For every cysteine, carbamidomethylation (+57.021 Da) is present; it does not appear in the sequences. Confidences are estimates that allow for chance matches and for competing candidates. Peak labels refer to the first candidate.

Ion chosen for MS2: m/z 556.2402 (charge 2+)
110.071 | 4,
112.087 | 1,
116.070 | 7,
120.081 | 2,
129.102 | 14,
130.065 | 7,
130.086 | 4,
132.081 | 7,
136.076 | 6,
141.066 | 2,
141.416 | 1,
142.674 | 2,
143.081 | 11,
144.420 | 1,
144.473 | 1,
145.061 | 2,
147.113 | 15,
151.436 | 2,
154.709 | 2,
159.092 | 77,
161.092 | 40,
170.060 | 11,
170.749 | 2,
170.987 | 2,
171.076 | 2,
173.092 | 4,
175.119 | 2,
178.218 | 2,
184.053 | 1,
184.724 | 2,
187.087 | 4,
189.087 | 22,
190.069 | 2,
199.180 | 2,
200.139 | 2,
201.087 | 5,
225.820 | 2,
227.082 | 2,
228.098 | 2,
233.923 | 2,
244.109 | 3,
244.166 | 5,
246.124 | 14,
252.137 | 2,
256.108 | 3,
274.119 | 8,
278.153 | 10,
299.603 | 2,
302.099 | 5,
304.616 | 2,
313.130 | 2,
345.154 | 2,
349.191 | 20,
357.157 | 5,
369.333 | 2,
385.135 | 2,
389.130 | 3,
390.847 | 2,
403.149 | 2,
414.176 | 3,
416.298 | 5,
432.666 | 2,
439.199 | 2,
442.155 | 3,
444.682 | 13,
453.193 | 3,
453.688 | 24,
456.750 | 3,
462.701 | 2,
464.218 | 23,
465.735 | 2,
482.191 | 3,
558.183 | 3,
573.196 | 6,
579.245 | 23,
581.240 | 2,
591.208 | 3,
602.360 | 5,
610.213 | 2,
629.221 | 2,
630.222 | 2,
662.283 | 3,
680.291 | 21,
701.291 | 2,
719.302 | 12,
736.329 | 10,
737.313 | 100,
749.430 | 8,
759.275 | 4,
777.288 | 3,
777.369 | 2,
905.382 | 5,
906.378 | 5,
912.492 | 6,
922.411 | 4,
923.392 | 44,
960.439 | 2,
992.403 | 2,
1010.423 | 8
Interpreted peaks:
- 147.113: y1
- 278.153: y2
- 349.191: y3
- 464.218: y4
- 579.245: y5
- 680.291: y6
- 737.313: y7
- 923.392: y8
- 1010.423: y9
- 189.087: b2
- 129.102: y1-H2O
- 130.086: y1-NH3
- 662.283: y6-H2O
- 719.302: y7-H2O
- 905.382: y8-H2O
- 453.193: y8-H2O²⁺
- 453.688: y8-NH3²⁺
- 171.076: b2-H2O
- 357.157: b3-H2O
- 414.176: b4-H2O
- 161.092: a2
- 244.109: internal-WG
- 246.124: internal-SW-CO
- 256.108: internal-SW-H2O
- 274.119: internal-SW
- 302.099: internal-N[Deamidated]DA
- 345.154: internal-WGT
- 389.130: internal-GTN[Deamidated]D
- 403.149: internal-TN[Deamidated]DA
- 159.092: imm W
- 906.378: y8-H2O 13C
Peptide: TSWGTN[Deamidated]DAMK (99%)
PTMs: deamidation on N6; Elemental formula: C46H70N12O18S; Mass error: +0.6 ppm; Share of listed intensity explained: 69%; From protein: Peptidase subfamily M43A (Fjoh_4597, A5FB17); Residues: 150-159; Species: Flavobacterium johnsoniae; Order not fixed by the main ion series: none

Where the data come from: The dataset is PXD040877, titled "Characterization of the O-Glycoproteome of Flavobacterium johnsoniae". Sample source (organism): Flavobacterium johnsoniae UW101. The sample: strain: UW101; extract: SDS-PAGE gel bands, trypsin digest. The peptides come from proteins digested with trypsin. Acquisition was done on Orbitrap Fusion Lumos.